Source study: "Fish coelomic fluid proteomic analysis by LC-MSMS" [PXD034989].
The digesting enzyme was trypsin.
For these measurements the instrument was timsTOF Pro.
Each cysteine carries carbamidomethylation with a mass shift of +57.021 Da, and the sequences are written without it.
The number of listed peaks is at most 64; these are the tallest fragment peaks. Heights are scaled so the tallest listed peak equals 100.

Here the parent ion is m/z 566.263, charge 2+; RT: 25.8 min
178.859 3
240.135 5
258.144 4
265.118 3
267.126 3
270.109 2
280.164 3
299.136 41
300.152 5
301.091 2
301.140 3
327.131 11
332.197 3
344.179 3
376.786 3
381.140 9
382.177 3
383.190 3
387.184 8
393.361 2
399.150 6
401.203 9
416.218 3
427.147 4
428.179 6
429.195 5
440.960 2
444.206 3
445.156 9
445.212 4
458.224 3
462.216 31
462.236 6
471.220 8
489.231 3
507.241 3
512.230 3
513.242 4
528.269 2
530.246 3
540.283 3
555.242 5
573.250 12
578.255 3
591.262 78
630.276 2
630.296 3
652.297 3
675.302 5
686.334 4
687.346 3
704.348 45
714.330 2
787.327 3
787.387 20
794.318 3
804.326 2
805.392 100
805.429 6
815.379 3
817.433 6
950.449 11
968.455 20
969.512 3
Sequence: YYTLEGEEK
Probability: 0.99
Modifications: none
Chemical formula: C51H74N10O19
Calculated monoisotopic mass: 1130.5132 Da
Intensity explained: 74%
Bond coverage: 5 of 8
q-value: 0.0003
Protein match: Complement component 1, s subcomponent (A0A674EWQ8)
Residues: 387-395
Measured neutral mass: 1130.511 Da
Annotated peaks: y4 at 462.216 | y5 at 591.262 | y6 at 704.348 | y7 at 805.392 | y8 at 968.455 | b2 at 327.131 | b3 at 428.179 | y2-H2O at 258.144 | y3-H2O at 387.184 | y4-H2O at 444.206 | y5-H2O at 573.250 | y6-H2O at 686.334 | y7-H2O at 787.387 | y8-H2O at 950.449 | b5-H2O at 652.297 | a2 at 299.136 | internal YT at 265.118 | internal TLE at 344.179 | internal TLEG at 401.203 | internal LEGE at 429.195 | internal EGEE at 445.156 | internal YTLE at 507.241